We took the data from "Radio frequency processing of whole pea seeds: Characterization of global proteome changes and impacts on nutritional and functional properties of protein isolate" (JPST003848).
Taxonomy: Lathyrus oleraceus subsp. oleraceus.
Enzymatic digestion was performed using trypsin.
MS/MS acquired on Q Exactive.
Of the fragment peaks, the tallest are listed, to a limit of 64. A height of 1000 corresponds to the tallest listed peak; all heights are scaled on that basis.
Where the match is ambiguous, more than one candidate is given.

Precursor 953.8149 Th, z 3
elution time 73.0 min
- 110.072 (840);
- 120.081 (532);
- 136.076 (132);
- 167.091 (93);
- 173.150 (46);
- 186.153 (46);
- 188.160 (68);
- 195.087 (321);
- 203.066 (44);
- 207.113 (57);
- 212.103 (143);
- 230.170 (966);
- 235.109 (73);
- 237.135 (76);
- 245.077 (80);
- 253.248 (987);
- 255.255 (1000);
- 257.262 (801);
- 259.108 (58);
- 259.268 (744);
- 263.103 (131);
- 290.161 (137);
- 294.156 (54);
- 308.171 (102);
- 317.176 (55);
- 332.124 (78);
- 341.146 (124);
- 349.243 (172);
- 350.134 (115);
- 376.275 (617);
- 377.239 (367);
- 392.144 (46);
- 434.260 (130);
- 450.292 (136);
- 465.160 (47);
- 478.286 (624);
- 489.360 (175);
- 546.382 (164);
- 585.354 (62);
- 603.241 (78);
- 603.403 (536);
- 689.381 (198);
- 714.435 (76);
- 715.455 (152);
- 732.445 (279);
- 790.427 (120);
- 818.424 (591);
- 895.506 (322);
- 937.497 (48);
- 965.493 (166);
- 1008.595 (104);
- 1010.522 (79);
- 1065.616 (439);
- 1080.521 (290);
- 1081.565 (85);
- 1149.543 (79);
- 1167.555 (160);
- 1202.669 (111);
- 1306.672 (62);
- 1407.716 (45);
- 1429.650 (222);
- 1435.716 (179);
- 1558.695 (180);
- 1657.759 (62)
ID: [+229.1629]-FTPNEFDSFDEVHGLYEGGIK[+229.1629]
Confidence in the match: confident
Calculated mass: 2858.4169 Da
Error: +2.1 ppm
Intensity explained: 68%
Observed mass: 2858.423 Da
Stretches of unproven order: P3-N4, F9-D10
Explained peaks: y1 376.28, y2 489.36, y3 546.38, y4 603.40, y5 732.45, y6 895.51, y7 1008.60, y8 1065.62, y9 1202.67, b1 377.24, b2 478.29, b4 689.38, b5 818.42, b6 965.49, b7 1080.52, b8 1167.56, b10 1429.65, b11 1558.70, b12 1657.76, y5-H2O 714.44, b8-H2O 1149.54, a1 349.24, a2 450.29, a5 790.43, a6 937.50, internal HG 195.09, internal DS 203.07, internal SF-CO 207.11, internal PN 212.10, internal SF 235.11, internal VH 237.14, internal DE 245.08, internal FD 263.10, internal VHG 294.16, internal HGL 308.17, internal FDS-H2O 332.12, internal PNE 341.15, internal FDS 350.13, internal EFD 392.14, internal DSFD 465.16, internal PNEFD 603.24, imm H 110.07, imm F 120.08, imm Y 136.08, intact tag 230.17